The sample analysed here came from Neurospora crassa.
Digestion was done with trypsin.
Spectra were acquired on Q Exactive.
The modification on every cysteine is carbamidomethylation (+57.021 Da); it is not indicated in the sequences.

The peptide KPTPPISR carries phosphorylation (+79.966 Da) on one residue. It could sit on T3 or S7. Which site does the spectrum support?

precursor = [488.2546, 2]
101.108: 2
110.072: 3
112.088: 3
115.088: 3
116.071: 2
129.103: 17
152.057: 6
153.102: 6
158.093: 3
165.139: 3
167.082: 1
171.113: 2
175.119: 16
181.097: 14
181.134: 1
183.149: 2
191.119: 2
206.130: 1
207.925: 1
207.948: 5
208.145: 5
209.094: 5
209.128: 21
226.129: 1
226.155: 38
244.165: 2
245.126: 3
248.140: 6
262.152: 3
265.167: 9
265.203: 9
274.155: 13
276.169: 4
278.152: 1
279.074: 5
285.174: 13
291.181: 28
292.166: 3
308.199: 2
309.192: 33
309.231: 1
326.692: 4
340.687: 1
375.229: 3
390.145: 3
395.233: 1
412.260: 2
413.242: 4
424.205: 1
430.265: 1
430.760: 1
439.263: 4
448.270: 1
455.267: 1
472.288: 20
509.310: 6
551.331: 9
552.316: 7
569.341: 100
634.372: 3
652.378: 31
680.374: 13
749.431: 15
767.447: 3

For y5(2+) at 285.174, y4 at 472.288 and y5 at 569.341, T3 gives a match and placement on S7 gives none. So it is T3: KPT[+79.9663]PPISR.

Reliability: 0.99
Peak identities: 569.34 -> y5, 226.16 -> b2, 309.19 -> b3-98, 652.38 -> y6-98, 209.13 -> b2-17, 472.29 -> y4, 175.12 -> y1, 749.43 -> y7-98, 285.17 -> y5(2+), 551.33 -> y5-18, 552.32 -> y5-17, 279.07 -> PT[+79.9663] internal, 208.15 -> b2-18, 326.69 -> y6-98(2+), 439.26 -> precursor-98(2+), 276.17 -> y5-18(2+), 262.15 -> y2, 112.09 -> R-17 immonium, 245.13 -> y2-17, 158.09 -> y1-17, 390.15 -> b3-17, 101.11 -> a1, 308.20 -> PPI internal, 424.21 -> y7(2+)